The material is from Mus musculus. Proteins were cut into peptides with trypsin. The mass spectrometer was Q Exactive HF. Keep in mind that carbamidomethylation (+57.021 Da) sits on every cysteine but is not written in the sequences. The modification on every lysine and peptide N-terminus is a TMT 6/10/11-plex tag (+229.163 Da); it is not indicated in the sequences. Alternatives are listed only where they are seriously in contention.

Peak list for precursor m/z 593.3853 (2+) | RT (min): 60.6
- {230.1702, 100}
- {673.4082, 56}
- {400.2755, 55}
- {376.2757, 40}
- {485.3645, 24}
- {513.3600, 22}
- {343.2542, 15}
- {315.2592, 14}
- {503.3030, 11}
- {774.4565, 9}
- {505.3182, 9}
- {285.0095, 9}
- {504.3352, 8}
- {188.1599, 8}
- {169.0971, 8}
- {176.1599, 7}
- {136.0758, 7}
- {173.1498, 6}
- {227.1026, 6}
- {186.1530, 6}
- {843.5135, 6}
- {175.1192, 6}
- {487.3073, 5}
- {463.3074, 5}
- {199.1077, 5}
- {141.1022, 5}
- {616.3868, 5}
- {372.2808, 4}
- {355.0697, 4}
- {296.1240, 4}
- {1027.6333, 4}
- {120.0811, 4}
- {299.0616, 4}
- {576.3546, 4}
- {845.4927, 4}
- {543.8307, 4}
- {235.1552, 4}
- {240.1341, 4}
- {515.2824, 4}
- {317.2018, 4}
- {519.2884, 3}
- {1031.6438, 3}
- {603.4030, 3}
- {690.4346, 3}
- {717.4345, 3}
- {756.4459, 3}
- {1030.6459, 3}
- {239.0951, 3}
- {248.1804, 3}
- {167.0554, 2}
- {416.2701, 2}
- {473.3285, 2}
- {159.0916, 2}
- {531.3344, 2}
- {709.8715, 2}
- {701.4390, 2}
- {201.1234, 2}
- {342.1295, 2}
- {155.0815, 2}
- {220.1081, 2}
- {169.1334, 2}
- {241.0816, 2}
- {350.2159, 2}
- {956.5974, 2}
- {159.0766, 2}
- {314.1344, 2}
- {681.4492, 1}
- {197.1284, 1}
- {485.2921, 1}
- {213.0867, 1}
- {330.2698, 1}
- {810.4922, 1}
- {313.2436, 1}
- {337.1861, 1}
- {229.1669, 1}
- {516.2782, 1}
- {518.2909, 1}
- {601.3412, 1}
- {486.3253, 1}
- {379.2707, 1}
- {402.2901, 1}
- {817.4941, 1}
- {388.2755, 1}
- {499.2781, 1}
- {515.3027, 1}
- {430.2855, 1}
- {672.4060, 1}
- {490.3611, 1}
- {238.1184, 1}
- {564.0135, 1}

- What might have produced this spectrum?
  LGIPAEK
Probability correct: 99%

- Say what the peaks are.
  376.2757 y1 | 505.3182 y2 | 576.3546 y3 | 673.4082 y4 | 843.5135 y6 | 343.2542 b1 | 400.2755 b2 | 513.3600 b3 | 681.4492 b5 | 810.4922 b6 | 487.3073 y2-H2O | 315.2592 a1 | 372.2808 a2 | 485.3645 a3 | 141.1022 internal PA-CO | 169.0971 internal PA | 230.1702 whole tag